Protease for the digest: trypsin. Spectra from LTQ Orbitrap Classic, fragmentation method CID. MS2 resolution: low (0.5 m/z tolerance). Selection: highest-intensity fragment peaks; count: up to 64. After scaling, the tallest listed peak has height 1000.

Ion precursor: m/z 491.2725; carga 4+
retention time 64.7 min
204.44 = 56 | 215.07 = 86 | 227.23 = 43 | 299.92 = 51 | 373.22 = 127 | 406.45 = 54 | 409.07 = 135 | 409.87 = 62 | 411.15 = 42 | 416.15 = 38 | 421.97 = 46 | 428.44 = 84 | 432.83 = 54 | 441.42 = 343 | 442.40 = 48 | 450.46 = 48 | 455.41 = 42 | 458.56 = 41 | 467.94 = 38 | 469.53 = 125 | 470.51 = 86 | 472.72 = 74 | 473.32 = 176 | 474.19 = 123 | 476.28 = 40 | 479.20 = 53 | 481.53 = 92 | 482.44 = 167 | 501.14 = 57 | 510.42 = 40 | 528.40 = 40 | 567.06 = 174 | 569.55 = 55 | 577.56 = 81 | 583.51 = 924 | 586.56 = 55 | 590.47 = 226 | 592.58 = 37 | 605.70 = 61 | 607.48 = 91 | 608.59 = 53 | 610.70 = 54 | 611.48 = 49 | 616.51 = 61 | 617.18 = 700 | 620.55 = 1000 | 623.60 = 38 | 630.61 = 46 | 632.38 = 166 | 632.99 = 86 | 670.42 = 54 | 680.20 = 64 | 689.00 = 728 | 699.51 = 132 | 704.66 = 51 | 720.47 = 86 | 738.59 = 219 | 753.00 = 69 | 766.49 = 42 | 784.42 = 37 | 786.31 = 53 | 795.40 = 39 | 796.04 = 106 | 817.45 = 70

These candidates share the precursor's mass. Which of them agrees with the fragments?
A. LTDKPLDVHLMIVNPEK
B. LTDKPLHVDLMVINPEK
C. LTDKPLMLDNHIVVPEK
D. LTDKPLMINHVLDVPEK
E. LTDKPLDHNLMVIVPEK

A, LTDKPLDVHLMIVNPEK. Compare the matched b and y ions: 23 for A, 20 for B, 14 for C, 13 for D and 14 for E.

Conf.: 0.99
Fragment ions: {"215.07": "b2", "373.22": "y3", "441.42": "b8²⁺ or b4-NH3", "510.42": "b9²⁺", "567.06": "b10²⁺", "583.51": "y15³⁺", "590.47": "y10²⁺", "617.18": "y16³⁺", "632.38": "b11²⁺", "689.00": "b12²⁺", "699.51": "y6", "738.59": "b13²⁺", "753.00": "y13²⁺"}